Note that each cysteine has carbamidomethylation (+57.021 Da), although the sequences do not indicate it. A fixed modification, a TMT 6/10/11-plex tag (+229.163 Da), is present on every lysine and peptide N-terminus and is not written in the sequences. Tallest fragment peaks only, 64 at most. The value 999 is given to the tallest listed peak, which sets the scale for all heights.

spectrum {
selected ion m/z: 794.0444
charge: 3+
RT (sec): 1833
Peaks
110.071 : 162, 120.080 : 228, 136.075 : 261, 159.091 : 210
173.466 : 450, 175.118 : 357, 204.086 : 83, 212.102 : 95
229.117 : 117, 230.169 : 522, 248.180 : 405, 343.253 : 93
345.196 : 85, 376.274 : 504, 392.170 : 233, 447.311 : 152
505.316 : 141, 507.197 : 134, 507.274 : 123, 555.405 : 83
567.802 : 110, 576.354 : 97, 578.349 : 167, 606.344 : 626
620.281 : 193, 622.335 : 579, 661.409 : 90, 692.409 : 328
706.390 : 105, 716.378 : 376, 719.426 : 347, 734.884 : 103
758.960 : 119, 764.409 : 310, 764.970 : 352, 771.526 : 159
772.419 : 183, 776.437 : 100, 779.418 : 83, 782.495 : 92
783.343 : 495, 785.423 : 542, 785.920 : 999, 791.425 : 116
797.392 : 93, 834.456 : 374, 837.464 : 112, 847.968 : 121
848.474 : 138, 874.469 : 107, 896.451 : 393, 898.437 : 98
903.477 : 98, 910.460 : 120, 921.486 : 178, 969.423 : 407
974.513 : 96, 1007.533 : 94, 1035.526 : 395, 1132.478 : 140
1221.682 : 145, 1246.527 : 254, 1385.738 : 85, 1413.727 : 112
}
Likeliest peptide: GYGVIDSNVNYWYLDCGR, probability 99%
Mods: only the fixed ones; Calculated monoisotopic mass: 2379.1157 Da; Cleavages seen: 14 of 17; Protein match: Beta-hexosaminidase (CTHT_0057690, G0SCL8); Organism: Chaetomium thermophilum; Observed mass: 2379.111 Da; Stretches of unproven order: G1-G3, C16-G17
Peak annotations:
606.344 b4
230.169 intact tag
783.343 y6
969.423 y7
1035.526 b8
834.456 b6
175.118 y1
719.426 b5
136.075 immonium Y
1246.527 y9
392.170 y3
159.091 immonium W
620.281 y5
921.486 b7
578.349 a4
1132.478 y8
507.197 y4
507.274 b3
903.477 b7-18
1007.533 a8

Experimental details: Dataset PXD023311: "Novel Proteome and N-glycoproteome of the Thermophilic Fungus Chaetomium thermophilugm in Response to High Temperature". The biological material was derived from Thermochaetoides thermophila. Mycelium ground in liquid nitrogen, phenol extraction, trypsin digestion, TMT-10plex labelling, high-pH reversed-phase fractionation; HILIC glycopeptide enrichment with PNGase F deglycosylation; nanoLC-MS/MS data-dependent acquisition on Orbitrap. Sample details: strain: CGMCC 3.17990; material: mycelium; medium: CCM medium; time: 3 days growth; temperature: 30, 50 and 55 °C mixed in one TMT set; fraction: 8. The peptides come from proteins digested with trypsin. Which instrument and fragmentation? Q Exactive Plus and HCD.